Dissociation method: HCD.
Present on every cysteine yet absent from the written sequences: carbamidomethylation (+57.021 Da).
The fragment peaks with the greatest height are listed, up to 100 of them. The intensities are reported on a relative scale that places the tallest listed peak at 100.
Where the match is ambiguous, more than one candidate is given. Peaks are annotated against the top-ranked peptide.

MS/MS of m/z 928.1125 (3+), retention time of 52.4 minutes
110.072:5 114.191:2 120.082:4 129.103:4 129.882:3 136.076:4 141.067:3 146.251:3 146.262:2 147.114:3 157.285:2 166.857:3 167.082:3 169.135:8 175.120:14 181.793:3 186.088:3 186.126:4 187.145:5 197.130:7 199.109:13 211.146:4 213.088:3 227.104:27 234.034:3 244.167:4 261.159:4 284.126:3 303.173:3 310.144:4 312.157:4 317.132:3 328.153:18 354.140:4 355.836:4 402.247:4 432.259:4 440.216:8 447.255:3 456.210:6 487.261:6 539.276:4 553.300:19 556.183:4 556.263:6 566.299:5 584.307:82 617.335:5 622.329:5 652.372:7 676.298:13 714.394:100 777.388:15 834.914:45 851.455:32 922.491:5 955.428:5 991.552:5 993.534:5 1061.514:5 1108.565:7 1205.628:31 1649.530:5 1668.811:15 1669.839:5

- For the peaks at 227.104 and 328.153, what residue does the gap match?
  The spacing of 101.049 matches threonine (T), whose residue mass is 101.048.

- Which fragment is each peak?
  714.39 [y6], 834.91 [y15^2+], 851.46 [y7], 227.10 [b2], 328.15 [b3], 777.39 [y14-18^2+], 1668.81 [y15], 175.12 [y1], 676.30 [int(PSTQFD)], 199.11 [a2], 1108.57 [y10], 556.26 [b5], 993.53 [y9], 110.07 [H immonium], 922.49 [y8], 617.34 [y5], 211.15 [int(IP)], 120.08 [F immonium], 310.14 [b3-18], 402.25 [y3], 317.13 [int(GMQ)]

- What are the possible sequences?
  {"PETLDEGMQIPSTQFDAAHPTNVQR": "very strong, 99%"}

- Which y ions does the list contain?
  y1, y3, y5, y6, y7, y8, y9, y10 and y15.

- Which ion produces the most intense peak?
  m/z 714.394 represents y6, namely the last 6 residues (PTNVQR), charge 1+.